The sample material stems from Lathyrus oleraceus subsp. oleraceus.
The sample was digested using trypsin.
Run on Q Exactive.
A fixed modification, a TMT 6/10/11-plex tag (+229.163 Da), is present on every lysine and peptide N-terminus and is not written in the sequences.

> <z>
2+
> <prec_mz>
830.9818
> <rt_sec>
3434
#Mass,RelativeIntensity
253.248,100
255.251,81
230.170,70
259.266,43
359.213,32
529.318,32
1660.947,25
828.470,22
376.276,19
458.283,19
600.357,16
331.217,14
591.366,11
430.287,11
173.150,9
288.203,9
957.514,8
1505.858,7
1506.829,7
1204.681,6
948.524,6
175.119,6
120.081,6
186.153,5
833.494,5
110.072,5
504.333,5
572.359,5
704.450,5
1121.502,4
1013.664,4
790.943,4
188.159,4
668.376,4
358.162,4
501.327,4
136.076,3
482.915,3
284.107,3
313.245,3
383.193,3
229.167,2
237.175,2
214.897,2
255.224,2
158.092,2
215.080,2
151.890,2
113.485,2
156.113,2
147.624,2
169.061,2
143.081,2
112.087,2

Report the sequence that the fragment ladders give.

For precursor m/z 830.9818 and charge 2+: neutral mass 1659.949 Da.

y ladder (C-terminus first), start = water + proton (19.018):
y1 376.276: +357.258 = K(+229.16)
y2 504.333: +128.057 = Q
y3 591.366: +87.033 = S
y4 704.450: +113.084 = L/I
y5 833.494: +129.044 = E
y6 948.524: +115.030 = D
Subtract the last y ion from the whole peptide (MH+): 712.43 = a gap that this step does not resolve

In the b series, reading runs from the N-terminus and begins at a proton (1.007):
b1 359.213: +358.206 = E with the terminal +229.16
b2 458.283: +99.070 = V
b3 529.318: +71.035 = A
b4 600.357: +71.039 = A
b6 828.470: +228.113 = a gap (could be D + L/I, or E + V, or M + P, in either order)
b7 957.514: +129.044 = E

Given the precursor mass, the b ion at 600.357 and the y ion at 948.524 break bonds that are 113.08 apart: L/I

The matching sequence is EVAALDELSQK, which has a calculated mass of 1659.945 Da. The steps do not tell L from I, so the letters chosen there are not shown by the ladders.

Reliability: almost certain
Matched peaks: intact tag (230.17), a1 (331.22), int(LDE) (358.16), b1 (359.21), y1 (376.28), a2 (430.29), b2 (458.28), a3 (501.33), y2 (504.33), b3 (529.32), a4 (572.36), y3 (591.37), b4 (600.36), y4 (704.45), b6 (828.47), y5 (833.49), y6 (948.52), b7 (957.51), precursor (1660.95)